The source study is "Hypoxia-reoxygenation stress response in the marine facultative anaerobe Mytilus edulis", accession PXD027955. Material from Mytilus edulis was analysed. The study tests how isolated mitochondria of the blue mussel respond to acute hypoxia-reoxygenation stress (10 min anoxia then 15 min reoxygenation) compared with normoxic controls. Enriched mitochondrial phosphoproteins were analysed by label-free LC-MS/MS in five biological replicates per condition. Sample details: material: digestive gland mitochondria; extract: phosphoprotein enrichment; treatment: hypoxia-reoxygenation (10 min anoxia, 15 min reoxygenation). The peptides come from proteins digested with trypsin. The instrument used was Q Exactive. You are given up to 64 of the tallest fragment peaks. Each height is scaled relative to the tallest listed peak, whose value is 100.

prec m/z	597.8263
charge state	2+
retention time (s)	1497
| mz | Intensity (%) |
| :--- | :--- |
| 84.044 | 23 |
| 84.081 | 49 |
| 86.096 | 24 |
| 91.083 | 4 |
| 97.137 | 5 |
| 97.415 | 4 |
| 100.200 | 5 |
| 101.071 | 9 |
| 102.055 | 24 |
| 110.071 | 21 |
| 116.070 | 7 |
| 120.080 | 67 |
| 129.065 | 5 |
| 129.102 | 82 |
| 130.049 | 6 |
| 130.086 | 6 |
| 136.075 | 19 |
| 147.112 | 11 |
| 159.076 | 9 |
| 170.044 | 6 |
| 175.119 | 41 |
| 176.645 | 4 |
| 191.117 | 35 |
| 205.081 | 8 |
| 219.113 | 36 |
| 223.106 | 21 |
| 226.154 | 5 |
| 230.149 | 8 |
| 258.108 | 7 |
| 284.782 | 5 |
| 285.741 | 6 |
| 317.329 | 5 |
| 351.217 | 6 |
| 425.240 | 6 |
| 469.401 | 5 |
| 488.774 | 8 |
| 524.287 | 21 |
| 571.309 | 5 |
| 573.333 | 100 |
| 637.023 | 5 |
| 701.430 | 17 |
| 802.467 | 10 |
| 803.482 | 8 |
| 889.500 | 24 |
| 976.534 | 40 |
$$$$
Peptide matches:
- FASSTKPTLSR (confidence 99%)
Modifications: none | Backbone bonds with an ion: 7 of 10 | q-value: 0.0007 | Organism: Mytilus edulis | Neutral mass: 1193.638 Da | Order not shown by the fragments: P7-S10
Fragment ions:
84.08,imm(K-NH3)
86.10,imm(L/I)
120.08,imm(F)
159.08,int(AS)
175.12,y(1)
191.12,a(2)
219.11,b(2)
226.15,int(KP)
230.15,int(TK)
351.22,y(6)++
488.77,y(9)++
524.29,y(10)++
573.33,y(5)
701.43,y(6)
802.47,y(7)
889.50,y(8)
976.53,y(9)